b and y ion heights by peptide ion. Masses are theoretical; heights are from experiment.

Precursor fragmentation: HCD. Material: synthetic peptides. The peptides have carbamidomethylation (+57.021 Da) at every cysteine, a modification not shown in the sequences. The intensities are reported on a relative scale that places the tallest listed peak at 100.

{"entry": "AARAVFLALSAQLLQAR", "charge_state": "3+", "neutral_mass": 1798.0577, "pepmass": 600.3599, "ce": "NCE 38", "ions": [[175.119, 26, "y1"], [246.156, 7, "y2"], [374.215, 13, "y3"], [400.742, 7, "b8++"], [469.288, 4, "b5"], [487.299, 31, "y4"], [600.383, 100, "y5"], [616.357, 20, "b6"], [728.441, 22, "y6"], [729.441, 31, "b7"], [799.478, 19, "y7"], [800.478, 58, "b8"], [886.510, 29, "y8"], [913.562, 9, "b9"], [1000.594, 7, "b10"]]}

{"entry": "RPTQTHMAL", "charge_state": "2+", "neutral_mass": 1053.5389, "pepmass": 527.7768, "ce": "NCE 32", "ions": [[132.102, 2, "y1"], [203.139, 6, "y2"], [254.161, 2, "b2"], [334.180, 3, "y3"], [361.191, 100, "b6++"], [426.711, 40, "b7++"], [462.229, 30, "b8++"], [471.238, 9, "y4"], [483.267, 4, "b4"], [572.286, 1, "y5"], [584.315, 26, "b5"], [721.374, 46, "b6"], [852.414, 2, "b7"], [898.445, 1, "y8"]]}

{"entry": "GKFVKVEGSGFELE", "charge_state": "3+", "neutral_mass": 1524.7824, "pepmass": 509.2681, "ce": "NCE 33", "ions": [[148.060, 100, "y1"], [186.124, 20, "b2"], [261.145, 29, "y2"], [333.192, 7, "b3"], [423.248, 1, "b8++"], [432.261, 17, "b4"], [466.764, 1, "b9++"], [495.274, 6, "b10++"], [560.355, 3, "b5"], [568.809, 9, "b11++"], [633.330, 13, "b12++"], [659.424, 4, "b6"], [689.872, 1, "b13++"], [788.466, 6, "b7"], [845.488, 2, "b8"], [932.520, 2, "b9"], [989.541, 12, "b10"], [1136.610, 9, "b11"], [1193.605, 1, "y11"], [1265.652, 7, "b12"]]}

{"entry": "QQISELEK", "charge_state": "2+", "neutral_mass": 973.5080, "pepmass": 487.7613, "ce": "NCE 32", "ions": [[147.113, 28, "y1"], [257.124, 8, "b2"], [276.155, 21, "y2"], [359.703, 2, "y6++"], [389.239, 25, "y3"], [518.282, 13, "y4"], [586.283, 1, "b5"], [605.314, 100, "y5"], [718.398, 55, "y6"], [828.410, 2, "b7"], [846.457, 4, "y7"]]}